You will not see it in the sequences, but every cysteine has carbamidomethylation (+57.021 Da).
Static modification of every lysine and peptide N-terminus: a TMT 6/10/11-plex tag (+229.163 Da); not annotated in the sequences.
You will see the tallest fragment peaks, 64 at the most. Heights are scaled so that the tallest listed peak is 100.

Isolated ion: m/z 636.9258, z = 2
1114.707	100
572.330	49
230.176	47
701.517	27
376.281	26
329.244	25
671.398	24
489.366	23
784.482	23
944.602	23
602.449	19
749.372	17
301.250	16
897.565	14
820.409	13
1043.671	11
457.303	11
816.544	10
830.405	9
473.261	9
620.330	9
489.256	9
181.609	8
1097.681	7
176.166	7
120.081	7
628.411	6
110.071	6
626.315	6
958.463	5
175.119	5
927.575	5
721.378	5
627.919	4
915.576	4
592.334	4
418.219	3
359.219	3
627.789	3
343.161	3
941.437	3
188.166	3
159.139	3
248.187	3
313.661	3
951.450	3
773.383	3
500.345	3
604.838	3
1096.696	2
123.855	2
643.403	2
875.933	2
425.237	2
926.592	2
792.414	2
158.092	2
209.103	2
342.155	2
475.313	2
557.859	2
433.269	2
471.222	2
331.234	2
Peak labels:
301.25 a(1)
329.24 b(1)
376.28 y(1)
457.30 b(2)
489.37 y(2)
572.33 b(3)
602.45 y(3)
627.92 parent-H2O++
628.41 parent-NH3++
643.40 a(4)
671.40 b(4)
701.52 y(4)
784.48 b(5)
816.54 y(5)
897.57 b(6)
926.59 y(6)-H2O
927.58 y(6)-NH3
944.60 y(6)
ID: VQDVILK (99%)
Modified residues: only the fixed ones; Molecular formula: C53[13C]8H107N11[15N]2O15; Monoisotopic mass: 1271.8219 Da; Intensity explained: 46%; Bond coverage: 6 of 6; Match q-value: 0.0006; From protein: Bifunctional aldehyde-alcohol dehydrogenase AdhE (adhE, P0A9Q8); Residues: 282-288; Protein's organism: Escherichia coli; Precursor neutral mass: 1271.837 Da; Peptide ends: one end was not made by the enzyme; Residues the ladder does not order: none

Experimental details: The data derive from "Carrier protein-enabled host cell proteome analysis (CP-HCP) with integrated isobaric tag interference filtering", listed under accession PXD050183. Source species: Escherichia coli. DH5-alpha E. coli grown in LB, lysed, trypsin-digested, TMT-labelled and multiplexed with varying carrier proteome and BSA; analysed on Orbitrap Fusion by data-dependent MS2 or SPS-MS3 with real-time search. Proteins were digested with trypsin. MS instrument: Orbitrap Fusion | fragmentation: HCD.